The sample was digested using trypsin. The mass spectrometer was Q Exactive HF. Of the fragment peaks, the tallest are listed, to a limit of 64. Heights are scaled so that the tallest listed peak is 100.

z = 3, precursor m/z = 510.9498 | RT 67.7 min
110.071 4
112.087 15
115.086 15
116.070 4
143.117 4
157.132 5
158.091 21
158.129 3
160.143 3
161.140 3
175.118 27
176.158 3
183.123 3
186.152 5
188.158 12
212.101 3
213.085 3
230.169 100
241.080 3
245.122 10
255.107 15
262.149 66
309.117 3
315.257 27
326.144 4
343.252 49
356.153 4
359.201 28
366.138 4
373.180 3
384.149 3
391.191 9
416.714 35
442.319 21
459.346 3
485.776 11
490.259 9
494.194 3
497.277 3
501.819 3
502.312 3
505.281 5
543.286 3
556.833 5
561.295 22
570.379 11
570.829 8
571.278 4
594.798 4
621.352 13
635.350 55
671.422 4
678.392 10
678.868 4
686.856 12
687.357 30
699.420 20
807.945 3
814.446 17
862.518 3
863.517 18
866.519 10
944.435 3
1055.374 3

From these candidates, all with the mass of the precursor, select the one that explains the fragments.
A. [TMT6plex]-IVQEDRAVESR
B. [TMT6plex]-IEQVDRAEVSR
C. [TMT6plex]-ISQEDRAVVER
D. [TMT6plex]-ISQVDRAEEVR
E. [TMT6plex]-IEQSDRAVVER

The answer is [TMT6plex]-IVQEDRAVESR, option A.

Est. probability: 0.99
Fragment matches:
112.087,Imm-R-NH3
158.091,y(1)-NH3+
175.118,y(1)+
230.169,tag ion
245.122,y(2)-NH3+
262.149,y(2)+
315.257,a(1)+
343.252,b(1)+
359.201,y(6)++
373.180,y(3)-H2O+
391.191,y(3)+
416.714,y(7)++
442.319,b(2)+
485.776,b(6)++
490.259,y(4)+
543.286,y(5)-H2O+
561.295,y(5)+
570.379,b(3)+
570.829,b(8)++
594.798,y(10)++
635.350,b(9)++
671.422,a(4)+
678.868,b(10)++
699.420,b(4)+
814.446,b(5)+
944.435,y(8)-NH3+